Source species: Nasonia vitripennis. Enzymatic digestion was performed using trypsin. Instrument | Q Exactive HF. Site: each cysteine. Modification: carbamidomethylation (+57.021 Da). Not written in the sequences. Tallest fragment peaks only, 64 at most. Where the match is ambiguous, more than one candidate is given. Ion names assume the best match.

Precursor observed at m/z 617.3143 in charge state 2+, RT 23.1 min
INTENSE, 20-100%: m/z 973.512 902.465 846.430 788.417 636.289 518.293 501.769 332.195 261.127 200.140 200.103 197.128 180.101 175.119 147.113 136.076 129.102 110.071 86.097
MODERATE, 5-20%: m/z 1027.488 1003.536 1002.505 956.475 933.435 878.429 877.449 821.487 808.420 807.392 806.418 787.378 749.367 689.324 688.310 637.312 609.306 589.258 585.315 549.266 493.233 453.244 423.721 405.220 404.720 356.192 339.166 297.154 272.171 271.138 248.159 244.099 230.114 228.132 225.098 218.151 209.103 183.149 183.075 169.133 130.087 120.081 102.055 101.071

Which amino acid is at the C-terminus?
K, lysine.

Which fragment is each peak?
- 147.113: y1 +K
- 218.151: y2 +A
- 332.195: y3 +N
- 518.293: y5 +SV
- 788.417: y8 +GNV
- 902.465: y9 +N
- 973.512: y10 +A
- 261.127: b2 +LM[+15.9949]
- 129.102: y1-H2O
- 130.087: y1-NH3
- 200.140: y2-H2O
- 956.475: y10-NH3
- 197.128: b2-CH4SO
- 585.315: prec-CH4SO^2+
- 271.138: int. GNV
- 86.097: immonium L/I

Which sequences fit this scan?
LM[+15.9949]ANGNVSVNAK
How sure: confident, 99%
Other possibilities: none